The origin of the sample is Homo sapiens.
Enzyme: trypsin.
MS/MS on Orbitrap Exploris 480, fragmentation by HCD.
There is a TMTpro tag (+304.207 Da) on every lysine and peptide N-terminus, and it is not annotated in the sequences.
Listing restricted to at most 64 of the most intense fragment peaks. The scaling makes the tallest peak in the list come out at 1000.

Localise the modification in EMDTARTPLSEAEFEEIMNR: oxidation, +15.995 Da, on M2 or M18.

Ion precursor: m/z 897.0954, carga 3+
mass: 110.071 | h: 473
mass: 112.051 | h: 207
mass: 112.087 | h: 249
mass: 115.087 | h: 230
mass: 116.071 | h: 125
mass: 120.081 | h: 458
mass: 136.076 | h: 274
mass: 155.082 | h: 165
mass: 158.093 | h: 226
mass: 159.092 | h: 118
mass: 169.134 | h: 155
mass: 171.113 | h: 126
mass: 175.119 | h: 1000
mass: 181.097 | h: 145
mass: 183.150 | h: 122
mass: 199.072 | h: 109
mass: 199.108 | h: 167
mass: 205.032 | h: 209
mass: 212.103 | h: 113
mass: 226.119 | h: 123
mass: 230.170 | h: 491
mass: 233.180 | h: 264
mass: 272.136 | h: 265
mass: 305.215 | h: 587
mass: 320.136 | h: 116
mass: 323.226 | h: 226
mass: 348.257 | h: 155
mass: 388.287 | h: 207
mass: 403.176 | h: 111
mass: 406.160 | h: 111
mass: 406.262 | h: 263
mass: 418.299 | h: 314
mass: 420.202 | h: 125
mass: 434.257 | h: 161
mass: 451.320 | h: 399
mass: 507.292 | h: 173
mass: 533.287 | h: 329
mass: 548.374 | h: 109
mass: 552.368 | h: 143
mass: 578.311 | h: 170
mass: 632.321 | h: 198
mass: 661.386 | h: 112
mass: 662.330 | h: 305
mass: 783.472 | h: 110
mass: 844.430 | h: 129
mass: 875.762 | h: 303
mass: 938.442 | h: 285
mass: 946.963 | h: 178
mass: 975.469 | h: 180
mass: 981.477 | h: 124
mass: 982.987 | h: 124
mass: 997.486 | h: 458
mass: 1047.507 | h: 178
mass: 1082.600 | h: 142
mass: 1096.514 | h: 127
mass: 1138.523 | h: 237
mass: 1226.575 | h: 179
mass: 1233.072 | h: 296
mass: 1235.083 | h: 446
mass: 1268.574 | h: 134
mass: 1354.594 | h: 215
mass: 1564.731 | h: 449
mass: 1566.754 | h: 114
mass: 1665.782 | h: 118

Position of the modification: M2. Written out: EM(ox)DTARTPLSEAEFEEIMNR. The signal assigned to y4 at 533.287, y5 at 662.330 and y13 at 1564.731 is compatible with M2 and not with M18.

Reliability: 99%
Assigned peaks: 175.119 y1, 420.202 y3, 533.287 y4, 662.330 y5, 938.442 y7, 1138.523 y9, 1354.594 y11, 1564.731 y13, 1665.782 y14, 946.963 y16^2+, 997.486 y17^2+, 434.257 b1, 158.093 y1-NH3, 272.136 y2-NH3, 403.176 y3-NH3, 632.321 b3-CH4SO, 406.262 a1, 875.762 precursor-CH4SO^3+, 406.160 EFE internal, 112.087 imm(R-NH3), 120.081 imm(F), 305.215 tag ion